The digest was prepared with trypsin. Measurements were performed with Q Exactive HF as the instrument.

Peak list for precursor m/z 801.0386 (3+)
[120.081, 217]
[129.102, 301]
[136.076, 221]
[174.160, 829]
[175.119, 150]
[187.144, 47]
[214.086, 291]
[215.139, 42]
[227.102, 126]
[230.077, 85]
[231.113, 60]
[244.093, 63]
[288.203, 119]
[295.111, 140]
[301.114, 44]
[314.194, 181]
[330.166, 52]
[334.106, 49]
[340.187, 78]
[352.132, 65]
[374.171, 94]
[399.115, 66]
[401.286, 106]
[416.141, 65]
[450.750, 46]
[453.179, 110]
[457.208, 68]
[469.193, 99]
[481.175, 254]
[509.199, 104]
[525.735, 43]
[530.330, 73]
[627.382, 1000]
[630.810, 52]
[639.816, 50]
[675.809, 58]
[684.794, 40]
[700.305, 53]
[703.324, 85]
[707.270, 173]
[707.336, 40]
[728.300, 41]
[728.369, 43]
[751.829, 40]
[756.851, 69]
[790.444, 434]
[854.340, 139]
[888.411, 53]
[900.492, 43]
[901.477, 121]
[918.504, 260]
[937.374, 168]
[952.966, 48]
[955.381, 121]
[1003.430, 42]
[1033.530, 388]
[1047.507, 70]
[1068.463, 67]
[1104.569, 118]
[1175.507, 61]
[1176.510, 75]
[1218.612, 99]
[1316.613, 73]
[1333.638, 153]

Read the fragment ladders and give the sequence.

Precursor m/z 801.0386, charge 3+, neutral mass 2400.094 Da.

y fragments, read from the C-terminus, starting with one water and one proton (19.018):
y1 175.119: +156.101 = R
y2 288.203: +113.084 = L/I
y3 401.286: +113.083 = L/I
y4 530.330: +129.044 = E
y5 627.382: +97.052 = P
y6 790.444: +163.062 = Y
y7 918.504: +128.060 = Q
y8 1033.530: +115.026 = D
y9 1104.569: +71.039 = A
y10 1218.612: +114.043 = N
y11 1333.638: +115.026 = D
Last y -> MH+ (whole peptide): 1067.46 = a gap (residues unknown)

b ladder from the N-terminus, baseline proton = 1.007:
b2 295.111: +294.104 = perhaps F + M(+15.99), or M + Y (order unknown)
b3 352.132: +57.021 = G
b4 481.175: +129.043 = E
b6 707.270: +226.095 = perhaps E + P (order unknown)
b7 854.340: +147.070 = F
b8 955.381: +101.041 = T
b9 1068.463: +113.082 = L/I

Putting the steps together: [294.104 Da]GE[226.095 Da]FTLDNADQYPELLR. This is not a full sequence. L is written for L/I.

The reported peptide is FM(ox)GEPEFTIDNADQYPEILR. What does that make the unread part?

FM(ox) weighs 294.104, for the gap of 294.104.
PE weighs 226.095, for the gap of 226.095.
Calculated mass 2400.094 Da; observed 2400.094 Da.

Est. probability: 0.99
Labelled peaks:
y1	175.119
y2	288.203
y3	401.286
y4	530.330
y5	627.382
y5^2	314.194
y6	790.444
y7	918.504
y8	1033.530
y9	1104.569
y10	1218.612
y11	1333.638
b2	295.111
b3	352.132
b4	481.175
b6	707.270
b7	854.340
b8	955.381
b9	1068.463
y7-H2O	900.492
y7-NH3	901.477
y7-H2O^2	450.750
y11-NH3	1316.613
b2-CH4SO	231.113
b8-H2O	937.374
a4	453.179
int. TI-CO	187.144
int. TI	215.139
int. EP	227.102
int. DN	230.077
int. DQ	244.093
int. DNA	301.114
int. TID	330.166
int. M(ox)GE	334.106
int. PEI	340.187
int. PEF	374.171
int. DNAD	416.141
F immonium	120.081
Y immonium	136.076